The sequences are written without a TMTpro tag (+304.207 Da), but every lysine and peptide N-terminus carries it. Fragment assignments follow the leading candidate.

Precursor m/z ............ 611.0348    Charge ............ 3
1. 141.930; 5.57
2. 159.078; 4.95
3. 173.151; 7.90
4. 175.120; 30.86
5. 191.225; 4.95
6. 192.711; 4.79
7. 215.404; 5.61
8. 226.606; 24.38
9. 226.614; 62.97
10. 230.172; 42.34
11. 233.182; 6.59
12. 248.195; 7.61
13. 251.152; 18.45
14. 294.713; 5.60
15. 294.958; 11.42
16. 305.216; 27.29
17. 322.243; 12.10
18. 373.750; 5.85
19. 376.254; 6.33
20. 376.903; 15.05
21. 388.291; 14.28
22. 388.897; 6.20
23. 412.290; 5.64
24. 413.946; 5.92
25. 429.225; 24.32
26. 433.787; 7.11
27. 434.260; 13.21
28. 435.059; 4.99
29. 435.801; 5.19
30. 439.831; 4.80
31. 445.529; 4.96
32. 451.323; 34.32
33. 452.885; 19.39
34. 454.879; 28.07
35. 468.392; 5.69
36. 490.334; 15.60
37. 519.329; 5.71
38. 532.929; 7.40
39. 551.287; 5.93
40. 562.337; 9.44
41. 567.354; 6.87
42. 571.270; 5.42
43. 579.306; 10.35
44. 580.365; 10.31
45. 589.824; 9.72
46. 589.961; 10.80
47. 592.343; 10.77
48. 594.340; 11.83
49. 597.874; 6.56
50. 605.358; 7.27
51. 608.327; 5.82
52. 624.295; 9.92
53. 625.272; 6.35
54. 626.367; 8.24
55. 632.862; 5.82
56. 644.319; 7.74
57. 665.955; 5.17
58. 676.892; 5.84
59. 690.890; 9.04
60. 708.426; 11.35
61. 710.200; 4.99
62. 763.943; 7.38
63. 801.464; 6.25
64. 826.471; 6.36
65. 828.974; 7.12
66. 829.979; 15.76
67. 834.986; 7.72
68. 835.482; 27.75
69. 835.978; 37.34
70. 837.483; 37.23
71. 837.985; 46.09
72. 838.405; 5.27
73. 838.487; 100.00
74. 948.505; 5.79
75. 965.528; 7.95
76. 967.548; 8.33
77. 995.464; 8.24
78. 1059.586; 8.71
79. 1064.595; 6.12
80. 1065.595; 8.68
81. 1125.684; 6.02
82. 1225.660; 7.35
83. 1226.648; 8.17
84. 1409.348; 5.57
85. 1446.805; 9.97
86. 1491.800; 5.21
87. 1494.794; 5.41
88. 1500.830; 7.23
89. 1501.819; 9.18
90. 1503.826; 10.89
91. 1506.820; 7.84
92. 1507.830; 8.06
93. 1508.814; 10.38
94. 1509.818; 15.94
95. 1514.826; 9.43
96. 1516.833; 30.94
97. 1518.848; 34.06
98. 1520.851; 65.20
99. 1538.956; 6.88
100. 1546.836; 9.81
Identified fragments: whole tag = 305.216, b2++ = 433.787, b1 = 434.260, y1 = 451.323, b4++ = 562.337, y2 = 580.365, parent-NH3+++ = 605.358, b5++ = 626.367, b6++ = 690.890, y3 = 708.426, y5-NH3 = 948.505, y5 = 965.528
Match: EKQEQEK
Posterior probability: 90%
PTMs: only the fixed ones | Molecular formula: C61[13C]21H138N14[15N]6O25 | Monoisotopic mass: 1830.0669 Da | Error: +8.6 ppm | Cleavages seen: 5 of 6 | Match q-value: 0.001 | Observed mass: 1830.083 Da

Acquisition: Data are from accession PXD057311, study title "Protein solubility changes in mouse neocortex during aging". This sample is of Mus musculus origin. The sample: run type: fraction series; material: neocortex; fraction: basic pH fraction 64. Enzymatic digestion was performed using trypsin. How were the spectra acquired? On Orbitrap Exploris 480, using HCD.